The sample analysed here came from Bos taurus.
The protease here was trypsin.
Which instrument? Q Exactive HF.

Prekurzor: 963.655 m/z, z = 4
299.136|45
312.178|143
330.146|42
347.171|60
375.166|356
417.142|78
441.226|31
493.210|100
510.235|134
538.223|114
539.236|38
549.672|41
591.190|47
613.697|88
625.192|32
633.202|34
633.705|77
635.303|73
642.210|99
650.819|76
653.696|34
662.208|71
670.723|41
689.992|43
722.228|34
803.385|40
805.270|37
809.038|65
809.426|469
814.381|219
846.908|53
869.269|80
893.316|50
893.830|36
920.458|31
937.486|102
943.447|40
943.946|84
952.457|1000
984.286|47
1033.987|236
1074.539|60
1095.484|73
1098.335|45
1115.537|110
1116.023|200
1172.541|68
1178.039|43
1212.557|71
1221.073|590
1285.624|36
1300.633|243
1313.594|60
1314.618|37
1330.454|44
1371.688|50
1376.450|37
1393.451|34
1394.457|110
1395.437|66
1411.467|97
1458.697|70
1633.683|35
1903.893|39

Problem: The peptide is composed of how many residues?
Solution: Length: 34 residues.

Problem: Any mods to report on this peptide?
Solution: Yes, the peptide has oxidation on M4, propionamide on C5 and oxidation on M7.

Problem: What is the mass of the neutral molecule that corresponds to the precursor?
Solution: The calculation (m/z − 1.00728) × 4 returns 3850.591 Da.

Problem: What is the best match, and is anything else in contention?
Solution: DGPM(ox)C(pam)MM(ox)DNQGGAPNYYPNSFSAPEHQPSALEHR
Probability: 90%
Could also be: DGPM(ox)C(pam)M(ox)MDNQGGAPNYYPNSFSAPEHQPSALEHR, probability 10%

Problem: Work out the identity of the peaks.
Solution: int PNS at 299.14, y2 at 312.18, int PNY at 375.17, b4 at 417.14, y3 at 441.23, b5 at 591.19, y17³⁺ at 635.30, y11²⁺ at 650.82, b6 at 722.23, y14²⁺ at 803.39, b7-CH4SO at 805.27, y7 at 809.43, y21³⁺ at 814.38, y15²⁺ at 846.91, b7 at 869.27, y8-NH3 at 920.46, y8 at 937.49, y17-H2O²⁺ at 943.45, y17-NH3²⁺ at 943.95, y17²⁺ at 952.46, b8 at 984.29, y18²⁺ at 1033.99, y9 at 1074.54, b9 at 1098.34, y19²⁺ at 1115.54, y20²⁺ at 1172.54, y21-NH3²⁺ at 1212.56, y21²⁺ at 1221.07, y11 at 1300.63, y24²⁺ at 1313.59, y12 at 1371.69, b13-H2O at 1393.45, b13-NH3 at 1394.46, b13 at 1411.47, y13 at 1458.70, y17 at 1903.89

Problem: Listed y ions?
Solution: y2, y3, y7, y8, y9, y11, y12, y13, y14, y15, y17, y18, y19, y20, y21 and y24.

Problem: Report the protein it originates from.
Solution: Catalase (CAT, P00432), residues 389 to 422.